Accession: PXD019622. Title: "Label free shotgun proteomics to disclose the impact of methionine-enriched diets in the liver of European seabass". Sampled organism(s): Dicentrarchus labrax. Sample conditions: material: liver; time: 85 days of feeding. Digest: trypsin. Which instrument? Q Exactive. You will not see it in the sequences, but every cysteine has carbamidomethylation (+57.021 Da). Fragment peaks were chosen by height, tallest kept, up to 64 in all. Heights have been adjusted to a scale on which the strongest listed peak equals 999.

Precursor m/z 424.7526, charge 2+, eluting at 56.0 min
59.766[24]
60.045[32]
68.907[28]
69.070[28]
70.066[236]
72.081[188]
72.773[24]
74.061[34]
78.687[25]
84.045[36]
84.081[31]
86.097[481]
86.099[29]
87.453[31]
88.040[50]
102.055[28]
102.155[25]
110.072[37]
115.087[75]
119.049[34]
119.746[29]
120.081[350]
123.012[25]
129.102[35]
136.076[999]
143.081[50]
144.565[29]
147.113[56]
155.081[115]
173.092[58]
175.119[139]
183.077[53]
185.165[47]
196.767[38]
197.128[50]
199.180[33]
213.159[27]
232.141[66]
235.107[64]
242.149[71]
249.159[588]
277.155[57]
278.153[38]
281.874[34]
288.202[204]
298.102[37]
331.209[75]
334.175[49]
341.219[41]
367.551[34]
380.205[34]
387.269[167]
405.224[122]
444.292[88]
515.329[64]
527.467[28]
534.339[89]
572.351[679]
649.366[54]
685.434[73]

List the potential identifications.
YLGALVGR, firm

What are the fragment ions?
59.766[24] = unknown
60.045[32] = unknown
68.907[28] = unknown
69.070[28] = unknown
70.066[236] = unknown
72.081[188] = imm V
72.773[24] = unknown
74.061[34] = unknown
78.687[25] = unknown
84.045[36] = unknown
84.081[31] = unknown
86.097[481] = imm L/I
86.099[29] = unknown
87.453[31] = unknown
88.040[50] = unknown
102.055[28] = unknown
102.155[25] = unknown
110.072[37] = unknown
115.087[75] = unknown
119.049[34] = unknown
119.746[29] = unknown
120.081[350] = unknown
123.012[25] = unknown
129.102[35] = unknown
136.076[999] = imm Y
143.081[50] = unknown
144.565[29] = unknown
147.113[56] = unknown
155.081[115] = unknown
173.092[58] = unknown
175.119[139] = y1
183.077[53] = unknown
185.165[47] = int LV-CO
196.767[38] = unknown
197.128[50] = unknown
199.180[33] = unknown
213.159[27] = int LV
232.141[66] = y2
235.107[64] = unknown
242.149[71] = int LGA
249.159[588] = a2
277.155[57] = b2
278.153[38] = unknown
281.874[34] = unknown
288.202[204] = unknown
298.102[37] = unknown
331.209[75] = y3
334.175[49] = b3
341.219[41] = int GALV
367.551[34] = unknown
380.205[34] = unknown
387.269[167] = unknown
405.224[122] = unknown
444.292[88] = y4
515.329[64] = y5
527.467[28] = unknown
534.339[89] = unknown
572.351[679] = y6
649.366[54] = unknown
685.434[73] = y7

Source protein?
Aldose 1-epimerase (galm, A0A8P4G2Z2), residues 70 to 77.

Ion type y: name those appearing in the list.
y1, y2, y3, y4, y5, y6 and y7.

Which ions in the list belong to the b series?
b2 and b3.

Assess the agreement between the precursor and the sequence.
The calculated value is m/z 424.7531, and the resulting error is -1.1 ppm.